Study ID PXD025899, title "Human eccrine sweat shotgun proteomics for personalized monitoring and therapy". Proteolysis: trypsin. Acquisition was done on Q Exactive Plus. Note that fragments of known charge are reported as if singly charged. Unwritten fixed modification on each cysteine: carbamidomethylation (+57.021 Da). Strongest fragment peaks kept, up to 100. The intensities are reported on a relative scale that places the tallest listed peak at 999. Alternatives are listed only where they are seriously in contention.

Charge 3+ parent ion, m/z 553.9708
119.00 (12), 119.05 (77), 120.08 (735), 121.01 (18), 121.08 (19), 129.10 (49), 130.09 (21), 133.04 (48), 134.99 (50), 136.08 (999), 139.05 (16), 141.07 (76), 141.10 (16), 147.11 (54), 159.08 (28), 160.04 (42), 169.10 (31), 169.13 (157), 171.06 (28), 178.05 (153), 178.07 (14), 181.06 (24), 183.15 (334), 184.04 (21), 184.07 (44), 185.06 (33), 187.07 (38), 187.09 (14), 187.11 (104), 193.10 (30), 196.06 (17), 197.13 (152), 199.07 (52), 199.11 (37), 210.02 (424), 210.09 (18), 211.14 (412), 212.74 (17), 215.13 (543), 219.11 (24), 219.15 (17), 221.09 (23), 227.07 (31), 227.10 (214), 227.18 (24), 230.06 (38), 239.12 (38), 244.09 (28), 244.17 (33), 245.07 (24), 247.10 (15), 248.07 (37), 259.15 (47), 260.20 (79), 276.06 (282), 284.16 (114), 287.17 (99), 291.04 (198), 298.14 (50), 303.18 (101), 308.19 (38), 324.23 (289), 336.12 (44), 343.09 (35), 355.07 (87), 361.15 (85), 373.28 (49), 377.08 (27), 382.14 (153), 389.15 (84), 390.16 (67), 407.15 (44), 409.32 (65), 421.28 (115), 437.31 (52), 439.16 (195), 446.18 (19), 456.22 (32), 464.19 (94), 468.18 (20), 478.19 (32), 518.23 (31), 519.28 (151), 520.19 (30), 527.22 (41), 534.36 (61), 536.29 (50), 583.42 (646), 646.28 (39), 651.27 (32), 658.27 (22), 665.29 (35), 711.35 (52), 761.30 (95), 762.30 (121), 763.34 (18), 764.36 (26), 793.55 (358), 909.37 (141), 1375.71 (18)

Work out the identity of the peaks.
  129.10 y1-H2O
  130.09 y1-NH3
  136.08 Y immonium
  147.11 y1
  159.08 a2
  187.07 b2
  244.09 b3
  260.20 y2
  298.14 int. APE
  308.19 int. PLP
  324.23 int. LPL
  336.12 int. DGY
  373.28 y3
  389.15 b4-H2O
  390.16 int. PEY
  407.15 b4
  421.28 int. PLPL
  437.31 int. LPLI
  478.19 b5
  534.36 int. PLPLI
  583.42 y5
  793.55 y7

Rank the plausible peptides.
ADGYAPEYPLPLIIK (high)